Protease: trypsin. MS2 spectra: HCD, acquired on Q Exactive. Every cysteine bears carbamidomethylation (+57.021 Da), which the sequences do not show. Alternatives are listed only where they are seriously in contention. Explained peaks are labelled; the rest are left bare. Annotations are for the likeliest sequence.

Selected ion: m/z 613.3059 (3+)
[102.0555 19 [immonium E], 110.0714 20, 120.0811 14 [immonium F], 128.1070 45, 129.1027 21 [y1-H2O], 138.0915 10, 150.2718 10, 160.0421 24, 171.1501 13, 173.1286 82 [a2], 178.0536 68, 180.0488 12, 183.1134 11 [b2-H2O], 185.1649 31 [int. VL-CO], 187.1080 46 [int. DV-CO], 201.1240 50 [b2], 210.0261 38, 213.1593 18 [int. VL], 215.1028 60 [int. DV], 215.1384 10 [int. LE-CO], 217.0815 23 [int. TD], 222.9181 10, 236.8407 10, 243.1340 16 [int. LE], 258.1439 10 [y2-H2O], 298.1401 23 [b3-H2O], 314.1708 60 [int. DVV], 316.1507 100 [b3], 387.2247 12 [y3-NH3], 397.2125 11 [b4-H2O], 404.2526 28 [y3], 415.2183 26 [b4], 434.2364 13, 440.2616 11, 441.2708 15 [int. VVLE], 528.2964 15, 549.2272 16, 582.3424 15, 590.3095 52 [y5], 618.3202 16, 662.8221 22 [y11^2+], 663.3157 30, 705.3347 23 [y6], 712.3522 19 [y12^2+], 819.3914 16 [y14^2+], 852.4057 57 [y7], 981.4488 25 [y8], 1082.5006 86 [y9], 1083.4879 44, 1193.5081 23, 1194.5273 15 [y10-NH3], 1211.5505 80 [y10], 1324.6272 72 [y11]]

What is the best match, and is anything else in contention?
VTDVVLETEFDGEKEK - 0.99